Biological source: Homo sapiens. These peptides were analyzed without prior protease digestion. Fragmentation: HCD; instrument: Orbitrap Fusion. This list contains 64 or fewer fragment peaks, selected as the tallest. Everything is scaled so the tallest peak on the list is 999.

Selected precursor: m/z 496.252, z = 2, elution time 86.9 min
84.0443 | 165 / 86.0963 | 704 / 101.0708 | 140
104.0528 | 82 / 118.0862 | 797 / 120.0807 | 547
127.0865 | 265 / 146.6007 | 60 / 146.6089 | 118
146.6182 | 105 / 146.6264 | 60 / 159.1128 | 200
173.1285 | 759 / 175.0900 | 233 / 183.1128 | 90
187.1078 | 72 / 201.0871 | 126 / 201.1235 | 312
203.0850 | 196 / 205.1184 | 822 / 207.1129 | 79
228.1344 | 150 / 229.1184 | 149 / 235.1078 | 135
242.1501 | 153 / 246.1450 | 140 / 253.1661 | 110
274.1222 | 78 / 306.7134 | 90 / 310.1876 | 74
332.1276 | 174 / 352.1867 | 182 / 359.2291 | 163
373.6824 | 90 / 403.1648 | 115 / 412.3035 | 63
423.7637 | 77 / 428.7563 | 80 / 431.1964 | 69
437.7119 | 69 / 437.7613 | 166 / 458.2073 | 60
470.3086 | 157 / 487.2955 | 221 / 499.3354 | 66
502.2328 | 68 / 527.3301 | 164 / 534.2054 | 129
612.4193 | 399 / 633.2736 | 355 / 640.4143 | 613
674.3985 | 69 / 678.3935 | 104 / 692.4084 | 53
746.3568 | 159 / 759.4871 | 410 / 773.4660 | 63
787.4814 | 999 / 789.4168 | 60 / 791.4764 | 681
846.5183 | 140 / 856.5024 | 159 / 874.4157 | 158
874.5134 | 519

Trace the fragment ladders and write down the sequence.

The neutral mass is 990.489 Da for the 2+ precursor at m/z 496.252.

y ions in order from the C-terminus, measured from water plus a proton (19.018):
y1 118.0862: +99.0684 = V
y2 246.1450: +128.0588 = Q
y3 359.2291: +113.0841 = L/I
y(n) 789.4168: +430.1877 = a gap (residues unknown)
Last y ion to MH+: 202.08 = possibly A + M, or C + V, or T + T

Series: b; read from: N-terminus; start: a proton (1.007):
b2 203.0850: +202.0777 = possibly A + M, or C + V, or D + S, or T + T
b3 274.1222: +71.0372 = A
b4 403.1648: +129.0426 = E
b5 534.2054: +131.0406 = M
b6 633.2736: +99.0682 = V
b7 746.3568: +113.0832 = L/I
b8 874.4157: +128.0589 = Q
What is left from the last b ion to MH+ less water: 99.07 = V

That gives <202.0777>AEMVLQV; these steps do not settle the rest. Mass does not tell L from I, so L stands for either.

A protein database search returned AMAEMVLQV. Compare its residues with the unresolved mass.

- AM: calculated 202.078, observed 202.0777
Whole peptide: calculated 990.488 Da, measured 990.489.

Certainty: near certain
Peaks accounted for:
118.09,y1
86.10,Imm-L/I
633.27,b6
175.09,a2
203.09,b2
332.13,int MAE
84.04,Imm-E-H2O
359.23,y3
746.36,b7
874.42,b8
228.13,y2-H2O
229.12,y2-NH3
246.15,y2
101.07,Imm-Q
534.21,b5
403.16,b4
104.05,Imm-M
274.12,b3
431.20,int AEMV
789.42,y7